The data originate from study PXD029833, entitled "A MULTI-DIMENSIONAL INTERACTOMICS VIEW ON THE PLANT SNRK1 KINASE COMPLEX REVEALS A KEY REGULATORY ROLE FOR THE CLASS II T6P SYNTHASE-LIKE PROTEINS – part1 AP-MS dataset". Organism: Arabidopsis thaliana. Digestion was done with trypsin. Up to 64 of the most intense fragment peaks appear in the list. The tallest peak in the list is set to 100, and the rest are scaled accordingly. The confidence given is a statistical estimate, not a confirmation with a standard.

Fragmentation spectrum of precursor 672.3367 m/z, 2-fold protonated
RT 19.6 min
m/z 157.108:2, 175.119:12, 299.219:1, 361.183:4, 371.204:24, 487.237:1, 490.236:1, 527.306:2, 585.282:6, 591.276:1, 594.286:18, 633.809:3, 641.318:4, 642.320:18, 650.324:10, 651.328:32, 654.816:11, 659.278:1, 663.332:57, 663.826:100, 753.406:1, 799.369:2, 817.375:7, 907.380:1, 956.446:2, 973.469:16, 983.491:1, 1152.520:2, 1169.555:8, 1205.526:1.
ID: RVDRPETEGER
Reliability: 99%
Chemical formula: C53H90N20O21 | Mass error: -0.1 ppm | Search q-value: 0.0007
Fragment assignments: 157.11 is y1-H2O, 175.12 is y1, 361.18 is y3, 371.20 is b3, 487.24 is y8++, 527.31 is b4, 585.28 is b10++, 591.28 is y5, 594.29 is y10++, 663.33 is precursor-H2O++, 663.83 is precursor-NH3++, 753.41 is b6, 817.38 is y7, 956.45 is y8-NH3, 973.47 is y8, 983.49 is b8, 1152.52 is b10-NH3, 1169.56 is b10